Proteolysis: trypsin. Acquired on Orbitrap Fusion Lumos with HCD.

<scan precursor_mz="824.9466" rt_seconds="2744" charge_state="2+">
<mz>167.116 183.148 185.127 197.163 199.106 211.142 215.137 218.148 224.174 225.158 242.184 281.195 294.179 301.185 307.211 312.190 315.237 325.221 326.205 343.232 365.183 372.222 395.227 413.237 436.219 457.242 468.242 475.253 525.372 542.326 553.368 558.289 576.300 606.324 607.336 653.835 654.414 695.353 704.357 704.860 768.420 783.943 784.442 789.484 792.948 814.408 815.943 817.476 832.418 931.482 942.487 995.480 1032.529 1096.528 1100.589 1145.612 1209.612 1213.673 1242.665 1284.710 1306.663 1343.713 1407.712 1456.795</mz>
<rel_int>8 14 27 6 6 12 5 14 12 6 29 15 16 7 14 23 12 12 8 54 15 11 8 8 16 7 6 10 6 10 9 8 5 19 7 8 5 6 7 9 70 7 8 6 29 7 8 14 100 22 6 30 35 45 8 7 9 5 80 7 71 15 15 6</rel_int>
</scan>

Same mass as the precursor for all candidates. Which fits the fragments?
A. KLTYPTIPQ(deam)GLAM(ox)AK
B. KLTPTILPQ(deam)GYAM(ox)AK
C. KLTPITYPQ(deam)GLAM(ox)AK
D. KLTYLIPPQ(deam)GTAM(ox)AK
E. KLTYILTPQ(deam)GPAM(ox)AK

Candidate C.

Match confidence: very strong, 98%
Marked peaks:
m/z 183.148: int PI-28
m/z 185.127: int LA
m/z 199.106: int TP
m/z 211.142: int PI
m/z 215.137: int LT
m/z 218.148: y2
m/z 224.174: b2-18
m/z 225.158: b2-17
m/z 242.184: b2
m/z 294.179: int LTP-18
m/z 301.185: y3-64
m/z 312.190: int LTP
m/z 315.237: a3
m/z 325.221: b3-18
m/z 326.205: b3-17
m/z 343.232: b3
m/z 365.183: y3
m/z 372.222: y4-64
m/z 413.237: int TPIT
m/z 436.219: y4
m/z 468.242: int PQ(deam)GLA
m/z 475.253: int PITY
m/z 525.372: a5
m/z 542.326: y6-64
m/z 553.368: b5
m/z 606.324: y6
m/z 607.336: b11(2+)
m/z 653.835: y12(2+)
m/z 654.414: b6
m/z 695.353: y13-18(2+)
m/z 704.357: y13(2+)
m/z 704.860: y13(2+)+i
m/z 768.420: y8-64
m/z 789.484: a7
m/z 792.948: prec-64(2+)
m/z 815.943: prec-18(2+)
m/z 817.476: b7
m/z 832.418: y8
m/z 931.482: y9-64
m/z 995.480: y9
m/z 1032.529: y10-64
m/z 1096.528: y10
m/z 1100.589: b10
m/z 1145.612: y11-64
m/z 1209.612: y11
m/z 1213.673: b11
m/z 1242.665: y12-64
m/z 1284.710: b12
m/z 1306.663: y12
m/z 1343.713: y13-64
m/z 1407.712: y13
m/z 1456.795: y14-64